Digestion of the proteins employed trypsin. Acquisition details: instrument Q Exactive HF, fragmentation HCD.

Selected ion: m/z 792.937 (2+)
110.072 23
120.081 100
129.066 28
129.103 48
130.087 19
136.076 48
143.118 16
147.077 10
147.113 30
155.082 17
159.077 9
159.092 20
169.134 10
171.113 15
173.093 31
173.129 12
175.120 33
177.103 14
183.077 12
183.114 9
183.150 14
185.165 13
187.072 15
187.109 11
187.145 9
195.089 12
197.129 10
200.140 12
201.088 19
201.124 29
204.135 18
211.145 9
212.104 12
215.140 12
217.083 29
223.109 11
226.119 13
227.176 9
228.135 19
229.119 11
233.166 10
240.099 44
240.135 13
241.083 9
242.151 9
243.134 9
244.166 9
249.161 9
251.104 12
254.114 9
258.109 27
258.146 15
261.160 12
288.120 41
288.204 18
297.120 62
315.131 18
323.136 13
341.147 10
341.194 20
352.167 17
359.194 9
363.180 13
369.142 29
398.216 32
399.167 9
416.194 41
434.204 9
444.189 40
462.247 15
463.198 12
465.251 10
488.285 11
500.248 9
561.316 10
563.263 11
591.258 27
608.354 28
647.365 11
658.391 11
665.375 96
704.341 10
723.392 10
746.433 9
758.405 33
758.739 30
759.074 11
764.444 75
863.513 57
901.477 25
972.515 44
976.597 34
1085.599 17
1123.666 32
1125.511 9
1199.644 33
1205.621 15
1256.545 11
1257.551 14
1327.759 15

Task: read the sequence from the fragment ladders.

The neutral mass is 1583.859 Da for the 2+ precursor at m/z 792.937.

y series, read from the C-terminus, starting from water plus a proton (19.018):
y1 147.113: +128.095 = K
y2 204.135: +57.022 = G
y3 341.194: +137.059 = H
y4 398.216: +57.022 = G
y6 608.354: +210.138 = a gap consistent with L/I + P
y7 665.375: +57.021 = G
y8 764.444: +99.069 = V
y9 863.513: +99.069 = V
y10 976.597: +113.084 = L/I
y11 1123.666: +147.069 = F
y13 1327.759: +204.093 = a gap consistent with F + G
The whole peptide (MH+) lies 257.11 above the last y ion, matching a gap consistent with A + W, or E + Q

b series, reading in from the N-terminus, initial value a proton (1.007):
b2 258.109: +257.102 = a gap consistent with A + W, or E + Q
b3 315.131: +57.022 = G

b 315.131 plus y 1123.666 differs from the neutral mass plus two protons by 147.08 = F

Result: [257.102]GFFLVVG[210.138]GHGK, incomplete where a mass is shown. Read L as L or I.

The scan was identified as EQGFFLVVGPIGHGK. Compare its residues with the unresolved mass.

The gap of 257.102 is EQ, calculated 257.101.
The gap of 210.138 is PI, calculated 210.137.
Calculated mass 1583.846 Da; observed 1583.859 Da.

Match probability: 0.99
Peak annotations:
m/z 110.072: imm(H)
m/z 120.081: imm(F)
m/z 129.103: y1-H2O
m/z 130.087: y1-NH3
m/z 147.113: y1
m/z 187.109: y2-NH3
m/z 204.135: y2
m/z 240.099: b2-H2O
m/z 241.083: b2-NH3
m/z 258.109: b2
m/z 297.120: b3-H2O
m/z 315.131: b3
m/z 341.194: y3
m/z 352.167: internal GFF
m/z 398.216: y4
m/z 444.189: b4-H2O
m/z 462.247: internal PIGHG
m/z 465.251: internal GFFL
m/z 591.258: b5-H2O
m/z 608.354: y6
m/z 665.375: y7
m/z 704.341: b6-H2O
m/z 764.444: y8
m/z 863.513: y9
m/z 976.597: y10
m/z 1123.666: y11
m/z 1327.759: y13